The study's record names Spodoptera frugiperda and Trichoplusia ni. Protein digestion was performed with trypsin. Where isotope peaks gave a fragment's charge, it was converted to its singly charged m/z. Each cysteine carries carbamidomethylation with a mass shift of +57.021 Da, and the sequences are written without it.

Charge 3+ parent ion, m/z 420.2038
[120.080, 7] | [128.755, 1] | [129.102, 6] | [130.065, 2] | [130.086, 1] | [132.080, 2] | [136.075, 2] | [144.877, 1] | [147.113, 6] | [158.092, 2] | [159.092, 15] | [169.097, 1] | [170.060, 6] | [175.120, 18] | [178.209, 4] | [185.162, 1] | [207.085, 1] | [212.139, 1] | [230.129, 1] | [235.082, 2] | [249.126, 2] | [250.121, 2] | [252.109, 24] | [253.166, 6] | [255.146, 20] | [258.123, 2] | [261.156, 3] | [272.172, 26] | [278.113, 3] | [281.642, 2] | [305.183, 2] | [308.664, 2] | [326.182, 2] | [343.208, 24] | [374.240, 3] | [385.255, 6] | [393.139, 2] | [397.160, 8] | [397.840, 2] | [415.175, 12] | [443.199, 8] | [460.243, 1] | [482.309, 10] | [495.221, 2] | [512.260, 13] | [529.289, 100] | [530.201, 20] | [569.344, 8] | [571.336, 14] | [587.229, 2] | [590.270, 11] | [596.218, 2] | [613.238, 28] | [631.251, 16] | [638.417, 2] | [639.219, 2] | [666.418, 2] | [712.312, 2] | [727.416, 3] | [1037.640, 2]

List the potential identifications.
* HNYDTVWAPR | 0.99

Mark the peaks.
136.075 (imm(Y)), 158.092 (y1-NH3+), 159.092 (imm(W)), 169.097 (AP internal), 175.120 (y1+), 230.129 (WA-CO internal), 235.082 (b2-NH3+), 250.121 (NY-CO internal), 252.109 (b2+), 255.146 (y2-NH3+), 258.123 (WA internal), 272.172 (y2+), 278.113 (NY internal), 326.182 (y3-NH3+), 343.208 (y3+), 393.139 (NYD internal), 397.160 (b3-H2O+), 415.175 (b3+), 512.260 (y4-NH3+), 529.289 (y4+), 530.201 (b4+), 613.238 (b5-H2O+), 631.251 (b5+), 712.312 (b6-H2O+)